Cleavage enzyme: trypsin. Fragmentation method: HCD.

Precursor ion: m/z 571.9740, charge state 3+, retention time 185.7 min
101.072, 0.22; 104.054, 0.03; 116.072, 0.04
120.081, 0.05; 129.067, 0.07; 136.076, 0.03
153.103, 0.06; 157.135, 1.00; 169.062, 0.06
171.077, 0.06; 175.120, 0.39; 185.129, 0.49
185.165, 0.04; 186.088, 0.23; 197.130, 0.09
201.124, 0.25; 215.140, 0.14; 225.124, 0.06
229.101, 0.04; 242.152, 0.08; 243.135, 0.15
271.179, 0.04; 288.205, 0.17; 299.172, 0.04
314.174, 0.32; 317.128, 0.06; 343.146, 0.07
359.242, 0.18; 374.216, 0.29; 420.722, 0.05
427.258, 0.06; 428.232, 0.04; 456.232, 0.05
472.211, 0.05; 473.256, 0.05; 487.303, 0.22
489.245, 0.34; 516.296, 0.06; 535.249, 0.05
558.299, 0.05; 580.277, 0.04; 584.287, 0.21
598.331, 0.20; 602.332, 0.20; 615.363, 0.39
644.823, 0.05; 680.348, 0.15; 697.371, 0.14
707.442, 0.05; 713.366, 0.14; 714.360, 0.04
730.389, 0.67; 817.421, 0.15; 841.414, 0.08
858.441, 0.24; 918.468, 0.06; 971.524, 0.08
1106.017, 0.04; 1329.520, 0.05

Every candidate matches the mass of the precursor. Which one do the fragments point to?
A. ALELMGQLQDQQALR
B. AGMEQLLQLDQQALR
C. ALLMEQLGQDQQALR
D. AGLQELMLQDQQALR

Candidate A.

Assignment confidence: almost certain
Labelled peaks:
a2: 157.14
y6: 730.39
b2: 185.13
y5: 615.36
y1: 175.12
b3: 314.17
y7: 858.44
int. GQ: 186.09
y4: 487.30
immonium Q: 101.07
y5-NH3: 598.33
y3: 359.24
y2: 288.21
int. LE: 243.14
y6-NH3: 713.37
int. LE-CO: 215.14
y8: 971.52
int. QL: 242.15
b4: 427.26
int. LE-H2O: 225.12
int. MGQ: 317.13
y7-H2O 2+: 420.72
b5: 558.30
int. GQL: 299.17
y2-NH3: 271.18
immonium M: 104.05